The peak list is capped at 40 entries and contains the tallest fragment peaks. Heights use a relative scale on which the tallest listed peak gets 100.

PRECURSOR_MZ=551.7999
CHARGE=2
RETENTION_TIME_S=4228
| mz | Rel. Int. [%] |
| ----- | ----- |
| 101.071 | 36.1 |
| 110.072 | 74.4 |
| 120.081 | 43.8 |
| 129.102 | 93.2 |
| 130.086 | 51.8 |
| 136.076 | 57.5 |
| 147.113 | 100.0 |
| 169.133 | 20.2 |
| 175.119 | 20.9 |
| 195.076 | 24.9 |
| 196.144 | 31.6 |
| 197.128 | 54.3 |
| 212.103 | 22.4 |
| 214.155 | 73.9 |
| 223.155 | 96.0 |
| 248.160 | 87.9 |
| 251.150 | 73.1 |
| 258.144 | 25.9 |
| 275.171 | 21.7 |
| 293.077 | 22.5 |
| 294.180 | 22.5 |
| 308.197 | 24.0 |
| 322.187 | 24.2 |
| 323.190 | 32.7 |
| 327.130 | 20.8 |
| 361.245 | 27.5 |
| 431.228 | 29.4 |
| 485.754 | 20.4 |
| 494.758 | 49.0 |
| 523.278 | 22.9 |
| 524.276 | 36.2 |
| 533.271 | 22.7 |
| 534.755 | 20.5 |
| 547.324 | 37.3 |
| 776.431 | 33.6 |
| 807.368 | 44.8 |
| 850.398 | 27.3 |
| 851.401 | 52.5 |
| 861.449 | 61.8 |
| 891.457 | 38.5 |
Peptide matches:
1) QLPGSMTIQK [0.90]
Mods: none
Molecular formula: C47H83N13O15S
Theoretical neutral mass: 1101.5852 Da
Error: +0.0 ppm
Explained intensity: 29%
Backbone bonds with an ion: 3 of 9
Source protein: Tubulin-specific chaperone E (TBCE, Q15813)
Residues: 464-473
Taxon: Homo sapiens
Precursor neutral mass: 1101.585 Da
Fragment ions:
147.113	y1
275.171	y2
861.449	y8
431.228	y8++
129.102	y1-H2O
130.086	y1-NH3
258.144	y2-NH3
101.071	a1
214.155	a2

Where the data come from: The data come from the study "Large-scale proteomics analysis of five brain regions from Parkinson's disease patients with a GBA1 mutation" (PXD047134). The sample analysed here came from Homo sapiens. The sample: material: brain tissue; clinical group: idiopathic Parkinson's disease. The sample was digested using trypsin. Peptides were fragmented with HCD and the spectra were recorded on Q Exactive HF.